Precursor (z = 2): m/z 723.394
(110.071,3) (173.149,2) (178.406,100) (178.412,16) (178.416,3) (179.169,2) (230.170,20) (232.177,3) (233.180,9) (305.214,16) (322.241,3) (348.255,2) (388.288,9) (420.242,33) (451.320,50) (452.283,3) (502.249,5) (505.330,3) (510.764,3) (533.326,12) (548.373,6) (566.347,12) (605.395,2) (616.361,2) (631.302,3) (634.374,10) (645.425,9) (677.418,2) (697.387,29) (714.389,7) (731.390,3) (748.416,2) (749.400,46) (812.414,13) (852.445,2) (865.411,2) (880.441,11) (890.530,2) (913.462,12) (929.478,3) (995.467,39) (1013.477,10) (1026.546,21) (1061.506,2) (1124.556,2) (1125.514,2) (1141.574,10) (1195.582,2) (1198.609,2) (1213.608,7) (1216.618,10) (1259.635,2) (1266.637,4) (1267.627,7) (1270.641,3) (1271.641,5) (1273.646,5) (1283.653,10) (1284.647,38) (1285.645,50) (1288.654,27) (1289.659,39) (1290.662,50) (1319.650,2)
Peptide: [TMTpro]-DLTDMDK[TMTpro] (prob. 99%)
PTMs: a TMTpro tag on the N-terminus and a TMTpro tag on K7; Share of listed intensity explained: 39%; Bonds covered: 6 of 6; Taxon: Homo sapiens; Neutral mass: 1444.773 Da
Explained peaks:
- y1, 451.320
- b4, 749.400
- b6, 995.467
- b1, 420.242
- y3, 697.387
- y6, 1026.546
- tag ion, 305.214
- y4, 812.414
- y2, 566.347
- b2, 533.326
- y5, 913.462
- b5, 880.441
- b3, 634.374
- p-H2O^2, 714.389
- a2, 505.330
- b4-H2O, 731.390
- b3-H2O, 616.361
- a5, 852.445

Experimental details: The sample analysed here came from Homo sapiens. Cells lysed in 8 M urea/EPPS, reduced (TCEP), alkylated (iodoacetamide), methanol-chloroform precipitated, trypsin digested, TMT labelled and fractionated; analysed on Orbitrap Fusion Lumos. Digest: trypsin. The instrument in this experiment was Orbitrap Fusion Lumos; ions were fragmented by HCD.